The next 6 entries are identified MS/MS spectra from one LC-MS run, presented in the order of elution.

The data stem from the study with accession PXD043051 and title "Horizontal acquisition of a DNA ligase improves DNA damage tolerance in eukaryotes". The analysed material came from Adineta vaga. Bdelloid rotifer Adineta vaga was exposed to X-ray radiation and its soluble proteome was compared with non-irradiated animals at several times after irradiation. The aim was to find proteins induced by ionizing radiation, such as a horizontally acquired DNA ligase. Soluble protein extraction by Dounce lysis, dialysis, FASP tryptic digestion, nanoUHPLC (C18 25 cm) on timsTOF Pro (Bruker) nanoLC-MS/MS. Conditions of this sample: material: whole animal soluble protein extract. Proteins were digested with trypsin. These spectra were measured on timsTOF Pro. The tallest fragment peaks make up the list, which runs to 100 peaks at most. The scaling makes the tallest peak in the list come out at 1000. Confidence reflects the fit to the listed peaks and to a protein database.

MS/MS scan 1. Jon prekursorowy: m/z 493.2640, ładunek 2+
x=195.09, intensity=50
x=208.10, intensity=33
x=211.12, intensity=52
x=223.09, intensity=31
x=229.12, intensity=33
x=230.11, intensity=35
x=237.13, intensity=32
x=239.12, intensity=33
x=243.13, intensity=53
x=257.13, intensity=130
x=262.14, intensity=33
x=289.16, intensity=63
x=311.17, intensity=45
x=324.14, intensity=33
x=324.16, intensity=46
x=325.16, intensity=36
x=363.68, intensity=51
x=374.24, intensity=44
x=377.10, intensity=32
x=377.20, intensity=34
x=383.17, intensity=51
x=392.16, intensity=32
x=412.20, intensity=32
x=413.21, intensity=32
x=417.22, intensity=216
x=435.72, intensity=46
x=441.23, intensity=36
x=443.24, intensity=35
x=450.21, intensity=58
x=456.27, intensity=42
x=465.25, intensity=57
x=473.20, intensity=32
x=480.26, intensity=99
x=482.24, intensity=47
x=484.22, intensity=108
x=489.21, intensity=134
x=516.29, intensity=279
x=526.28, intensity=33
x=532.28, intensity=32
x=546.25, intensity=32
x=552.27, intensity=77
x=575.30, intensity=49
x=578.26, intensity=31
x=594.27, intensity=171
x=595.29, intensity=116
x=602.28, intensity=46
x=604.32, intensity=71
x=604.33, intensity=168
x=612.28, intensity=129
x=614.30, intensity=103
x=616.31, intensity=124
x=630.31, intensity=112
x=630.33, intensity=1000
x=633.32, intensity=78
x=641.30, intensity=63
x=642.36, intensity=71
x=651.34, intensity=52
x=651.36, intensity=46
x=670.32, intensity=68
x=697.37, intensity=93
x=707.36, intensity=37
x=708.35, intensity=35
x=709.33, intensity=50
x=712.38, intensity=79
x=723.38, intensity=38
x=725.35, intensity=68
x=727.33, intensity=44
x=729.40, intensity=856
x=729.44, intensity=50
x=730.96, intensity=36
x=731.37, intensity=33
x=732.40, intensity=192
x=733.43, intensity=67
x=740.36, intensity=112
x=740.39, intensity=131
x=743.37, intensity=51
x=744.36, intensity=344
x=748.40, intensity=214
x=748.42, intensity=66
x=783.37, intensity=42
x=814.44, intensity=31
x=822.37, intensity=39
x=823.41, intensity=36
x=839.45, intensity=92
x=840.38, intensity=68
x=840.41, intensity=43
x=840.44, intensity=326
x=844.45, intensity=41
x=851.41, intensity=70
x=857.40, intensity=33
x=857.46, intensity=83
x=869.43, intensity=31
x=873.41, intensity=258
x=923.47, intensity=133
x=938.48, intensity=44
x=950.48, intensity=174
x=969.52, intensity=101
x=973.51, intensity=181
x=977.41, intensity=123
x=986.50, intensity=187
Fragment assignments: y2 +NR (289.16); y3 +Q (417.22); y4 +V (516.29); y5 +N (630.33); y6 +V (729.40); y7 +Q (857.46); b3 +GAQ (257.13); b7 (697.37); y6-NH3 (712.38); y7-NH3 (840.44); b3-H2O (239.12); b6-NH3 (552.27)
Putative peptide: GAQVNVQNR, probability 99%
Modifications: none; Molecular formula: C39H68N16O14; Precursor mass error: +3.4 ppm; Bonds covered: 6 of 8; Observed mass: 984.513 Da

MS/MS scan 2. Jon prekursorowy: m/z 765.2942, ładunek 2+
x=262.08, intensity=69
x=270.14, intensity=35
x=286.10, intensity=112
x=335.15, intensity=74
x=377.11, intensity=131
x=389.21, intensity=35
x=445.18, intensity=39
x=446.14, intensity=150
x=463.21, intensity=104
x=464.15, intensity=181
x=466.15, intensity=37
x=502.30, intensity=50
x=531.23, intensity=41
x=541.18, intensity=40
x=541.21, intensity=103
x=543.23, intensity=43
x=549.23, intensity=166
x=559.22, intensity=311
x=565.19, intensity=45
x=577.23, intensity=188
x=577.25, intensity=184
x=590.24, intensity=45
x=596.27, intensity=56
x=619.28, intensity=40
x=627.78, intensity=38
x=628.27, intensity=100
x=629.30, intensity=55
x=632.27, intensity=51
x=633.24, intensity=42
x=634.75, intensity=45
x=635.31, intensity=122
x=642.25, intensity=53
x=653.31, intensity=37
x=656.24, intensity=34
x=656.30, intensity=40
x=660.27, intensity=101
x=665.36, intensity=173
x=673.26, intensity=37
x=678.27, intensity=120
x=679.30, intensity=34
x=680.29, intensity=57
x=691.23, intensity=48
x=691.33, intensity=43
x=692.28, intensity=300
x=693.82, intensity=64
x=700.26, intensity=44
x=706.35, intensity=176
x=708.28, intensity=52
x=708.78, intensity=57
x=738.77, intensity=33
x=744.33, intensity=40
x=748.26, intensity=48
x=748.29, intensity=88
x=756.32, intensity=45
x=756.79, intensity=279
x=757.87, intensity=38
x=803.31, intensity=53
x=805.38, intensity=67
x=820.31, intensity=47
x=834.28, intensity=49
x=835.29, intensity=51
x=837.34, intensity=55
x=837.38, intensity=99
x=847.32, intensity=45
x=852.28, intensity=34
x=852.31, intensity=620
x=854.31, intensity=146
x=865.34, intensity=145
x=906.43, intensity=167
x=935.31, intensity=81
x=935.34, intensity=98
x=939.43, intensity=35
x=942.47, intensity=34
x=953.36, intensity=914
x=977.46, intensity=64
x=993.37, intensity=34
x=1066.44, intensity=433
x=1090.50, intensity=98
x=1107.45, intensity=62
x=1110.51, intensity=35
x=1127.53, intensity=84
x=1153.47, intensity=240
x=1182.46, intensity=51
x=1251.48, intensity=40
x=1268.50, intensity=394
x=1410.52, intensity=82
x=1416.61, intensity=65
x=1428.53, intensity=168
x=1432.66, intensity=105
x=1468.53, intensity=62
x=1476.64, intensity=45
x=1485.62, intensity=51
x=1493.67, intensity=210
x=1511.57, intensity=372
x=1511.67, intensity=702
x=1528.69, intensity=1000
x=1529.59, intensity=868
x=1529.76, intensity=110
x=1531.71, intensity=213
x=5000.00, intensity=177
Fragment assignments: y2 +C[Carbamidomethyl]R (335.15); y3 +Q (463.21); y4 +N (577.25); y5 +D (692.28); y6 +C[Carbamidomethyl] (852.31); y7 +T (953.36); y8 +L (1066.44); y9 +S (1153.47); y10 +D (1268.50); y10++ (634.75); y11 +C[Carbamidomethyl] (1428.53); b2 +TC[Carbamidomethyl] (262.08); b3 +D (377.11); b4 +S (464.15); b5 +L (577.23); b6 +T (678.27); y6-NH3 (835.29); y7-H2O (935.34); y10-NH3 (1251.48); y11-H2O (1410.52); b4-H2O (446.14); b5-H2O (559.22); b6-H2O (660.27); b7-H2O (820.31); b8-H2O (935.31); a5 (549.23); precursor-NH3++ (756.79)
Putative peptide: TC[Carbamidomethyl]DSLTC[Carbamidomethyl]DNQC[Carbamidomethyl]R, probability 99%
Modifications: carbamidomethylation on C2, carbamidomethylation on C7 and carbamidomethylation on C11; Molecular formula: C55H92N20O25S3; Precursor mass error: +2.2 ppm; Bonds covered: 10 of 11; Observed mass: 1528.574 Da

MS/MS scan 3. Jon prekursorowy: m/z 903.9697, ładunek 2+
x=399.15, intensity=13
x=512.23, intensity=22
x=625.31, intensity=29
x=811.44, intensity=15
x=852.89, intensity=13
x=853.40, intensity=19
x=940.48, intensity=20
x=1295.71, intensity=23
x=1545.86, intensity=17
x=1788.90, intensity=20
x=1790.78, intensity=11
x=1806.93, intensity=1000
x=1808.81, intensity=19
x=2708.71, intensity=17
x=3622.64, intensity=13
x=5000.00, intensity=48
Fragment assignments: y7 (811.44); y8 +E (940.48); y11 +INK (1295.71); y13 +HL (1545.86); b3 +TC[Carbamidomethyl]H (399.15); b4 +L (512.23); b5 +I (625.31); precursor (1806.93)
Putative peptide: TC[Carbamidomethyl]HLINKEETVHAVR, probability 90%
Modifications: carbamidomethylation on C2; Molecular formula: C76H127N25O24S; Precursor mass error: +2.3 ppm; Bonds covered: 6 of 14; Observed mass: 1805.925 Da

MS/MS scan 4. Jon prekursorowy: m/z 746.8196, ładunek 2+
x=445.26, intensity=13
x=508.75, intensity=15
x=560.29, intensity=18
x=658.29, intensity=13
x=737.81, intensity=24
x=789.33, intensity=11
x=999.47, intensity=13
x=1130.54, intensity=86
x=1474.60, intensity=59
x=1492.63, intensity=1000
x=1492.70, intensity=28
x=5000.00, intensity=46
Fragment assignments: y3 +NRR (445.26); y4 +D (560.29); y8++ (508.75); y9 +N (1130.54); y5-NH3 (658.29); y6-NH3 (789.33); y8-NH3 (999.47); precursor-H2O++ (737.81); precursor (1492.63)
Putative peptide: C[Carbamidomethyl]SDNPIMDDNRR, probability 90%
Modifications: carbamidomethylation on C1; Molecular formula: C56H93N21O23S2; Precursor mass error: +3.5 ppm; Bonds covered: 4 of 11; Observed mass: 1491.625 Da

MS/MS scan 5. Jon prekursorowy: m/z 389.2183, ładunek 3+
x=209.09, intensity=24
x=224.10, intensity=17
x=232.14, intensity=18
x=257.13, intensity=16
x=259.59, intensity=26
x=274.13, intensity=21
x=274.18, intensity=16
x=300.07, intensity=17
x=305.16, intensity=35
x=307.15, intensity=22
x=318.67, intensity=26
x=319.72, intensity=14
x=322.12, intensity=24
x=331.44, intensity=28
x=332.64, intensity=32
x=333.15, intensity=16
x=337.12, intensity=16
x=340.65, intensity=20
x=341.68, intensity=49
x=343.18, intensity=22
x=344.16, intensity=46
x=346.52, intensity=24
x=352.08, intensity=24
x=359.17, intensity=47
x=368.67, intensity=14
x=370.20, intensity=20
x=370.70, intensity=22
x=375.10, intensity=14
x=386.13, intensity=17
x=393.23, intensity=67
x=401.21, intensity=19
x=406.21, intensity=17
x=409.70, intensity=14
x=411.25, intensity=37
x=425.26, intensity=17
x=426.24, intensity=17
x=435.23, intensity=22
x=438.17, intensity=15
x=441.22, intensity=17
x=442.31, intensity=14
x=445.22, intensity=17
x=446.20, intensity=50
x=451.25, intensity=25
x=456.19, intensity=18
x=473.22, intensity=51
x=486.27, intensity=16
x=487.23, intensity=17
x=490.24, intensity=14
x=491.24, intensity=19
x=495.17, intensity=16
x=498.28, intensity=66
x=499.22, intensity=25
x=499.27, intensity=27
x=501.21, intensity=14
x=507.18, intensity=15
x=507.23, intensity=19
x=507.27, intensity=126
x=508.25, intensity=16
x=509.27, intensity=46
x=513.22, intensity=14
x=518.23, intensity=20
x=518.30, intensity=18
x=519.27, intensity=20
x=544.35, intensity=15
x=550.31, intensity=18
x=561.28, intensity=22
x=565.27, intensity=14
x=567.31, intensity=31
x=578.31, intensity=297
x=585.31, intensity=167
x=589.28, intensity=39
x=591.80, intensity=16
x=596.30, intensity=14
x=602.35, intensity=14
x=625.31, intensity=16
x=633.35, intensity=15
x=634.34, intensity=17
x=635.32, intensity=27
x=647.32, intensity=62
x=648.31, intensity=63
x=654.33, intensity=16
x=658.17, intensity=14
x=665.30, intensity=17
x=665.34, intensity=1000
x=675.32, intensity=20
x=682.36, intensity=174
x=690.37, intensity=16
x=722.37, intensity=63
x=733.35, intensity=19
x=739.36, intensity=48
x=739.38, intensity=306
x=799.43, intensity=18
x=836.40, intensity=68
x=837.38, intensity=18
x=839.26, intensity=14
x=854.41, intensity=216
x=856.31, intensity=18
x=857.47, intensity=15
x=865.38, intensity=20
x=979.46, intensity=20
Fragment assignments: y2 +VR (274.18); y3 +H (411.25); y4 +S (498.28); y5 +S (585.31); y6 +P (682.36); y6++ (341.68); y7 +G (739.38); y7++ (370.20); y8 +D (854.41); y5-H2O (567.31); y6-NH3 (665.34); y7-NH3 (722.37); y8-H2O (836.40); y8-NH3 (837.38); int PSSHV (508.25)
Putative peptide: VLVDGPSSHVR, probability 99%
Modifications: none; Molecular formula: C50H84N16O16; Precursor mass error: +6.8 ppm; Bonds covered: 7 of 10; Observed mass: 1164.633 Da

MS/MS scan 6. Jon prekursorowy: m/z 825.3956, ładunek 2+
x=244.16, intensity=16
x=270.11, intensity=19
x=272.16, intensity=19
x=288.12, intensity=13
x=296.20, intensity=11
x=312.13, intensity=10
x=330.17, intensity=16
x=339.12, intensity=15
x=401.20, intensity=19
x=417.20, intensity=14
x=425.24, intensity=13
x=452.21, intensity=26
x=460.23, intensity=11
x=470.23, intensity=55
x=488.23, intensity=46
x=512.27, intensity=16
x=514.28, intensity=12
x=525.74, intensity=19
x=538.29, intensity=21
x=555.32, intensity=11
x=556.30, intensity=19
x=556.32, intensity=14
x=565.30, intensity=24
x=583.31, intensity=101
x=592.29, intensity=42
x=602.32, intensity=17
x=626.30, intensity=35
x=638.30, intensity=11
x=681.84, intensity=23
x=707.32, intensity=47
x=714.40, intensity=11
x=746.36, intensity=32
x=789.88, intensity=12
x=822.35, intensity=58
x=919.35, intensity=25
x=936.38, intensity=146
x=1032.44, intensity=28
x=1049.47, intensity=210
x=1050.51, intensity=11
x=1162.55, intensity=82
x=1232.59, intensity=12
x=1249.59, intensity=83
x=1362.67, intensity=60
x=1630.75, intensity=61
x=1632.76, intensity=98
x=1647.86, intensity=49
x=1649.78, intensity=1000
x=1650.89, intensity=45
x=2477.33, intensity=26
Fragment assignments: y4 (592.29); y5 +D (707.32); y6 +D (822.35); y7 +N (936.38); y8 +L (1049.47); y9 +I (1162.55); y10 +S (1249.59); y11 +L (1362.67); y11++ (681.84); y12++ +E (746.36); y13++ +S (789.88); b3 +ASE (288.12); b4 +L (401.20); b5 +S (488.23); b7 +IL (714.40); y7-NH3 (919.35); y8-NH3 (1032.44); b3-H2O (270.11); b5-H2O (470.23); b6-H2O (583.31); precursor (1649.78); int SEL (330.17); int SELS (417.20)
Putative peptide: ASELSILNDDEC[Carbamidomethyl]KR, probability 99%
Modifications: carbamidomethylation on C12; Molecular formula: C66H112N20O27S; Precursor mass error: +2.4 ppm; Bonds covered: 10 of 13; Observed mass: 1648.777 Da